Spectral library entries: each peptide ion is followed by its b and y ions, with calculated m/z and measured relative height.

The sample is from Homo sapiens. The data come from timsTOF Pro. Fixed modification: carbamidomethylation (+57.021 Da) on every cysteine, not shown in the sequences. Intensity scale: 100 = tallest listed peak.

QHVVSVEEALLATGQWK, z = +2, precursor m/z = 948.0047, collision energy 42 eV
(365.193, 100%) "b3"
(464.262, 94%) "b4"
(518.272, 64%) "y4"
(619.320, 57%) "y5"
(650.362, 96%) "b6"
(690.357, 81%) "y6"
(779.405, 59%) "b7"
(803.441, 81%) "y7"
(908.447, 19%) "b8"
(916.525, 25%) "y8"
(1116.605, 100%) "y10"
(1245.647, 28%) "y11"
(1431.748, 44%) "y13"
(1629.885, 35%) "y15"

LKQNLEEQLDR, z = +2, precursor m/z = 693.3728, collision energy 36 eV
(242.186, 92%) "b2"
(370.245, 85%) "b3"
(531.289, 48%) "y4"
(660.331, 27%) "y5"
(789.374, 73%) "y6"
(902.458, 33%) "y7"
(1016.501, 79%) "y8"
(1144.559, 100%) "y9"

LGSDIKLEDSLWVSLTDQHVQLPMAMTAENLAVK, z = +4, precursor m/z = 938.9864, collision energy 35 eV
(430.302, 75%) "y4"
(486.256, 49%) "b5"
(488.760, 77%) "y9^2"
(586.314, 59%) "b11^2"
(589.799, 45%) "y11^2"
(614.351, 14%) "b6"
(638.325, 74%) "y12^2"
(673.388, 48%) "y6"
(679.354, 55%) "b12^2"
(694.867, 71%) "y13^2"
(727.435, 45%) "b7"
(728.888, 38%) "b13^2"
(744.425, 100%) "y7"
(772.404, 81%) "b14^2"
(845.473, 41%) "y8"
(971.504, 53%) "b9"
(976.513, 42%) "y9"
(998.503, 39%) "y18^2"
(1047.550, 32%) "y10"
(1049.027, 40%) "y19^2"
(1149.085, 56%) "y21^2"
(1171.620, 19%) "b11"
(1183.105, 47%) "b21^2"
(1198.619, 34%) "y22^2"
(1239.647, 56%) "b22^2"
(1275.644, 41%) "y12"
(1291.659, 45%) "y23^2"
(1357.700, 23%) "b12"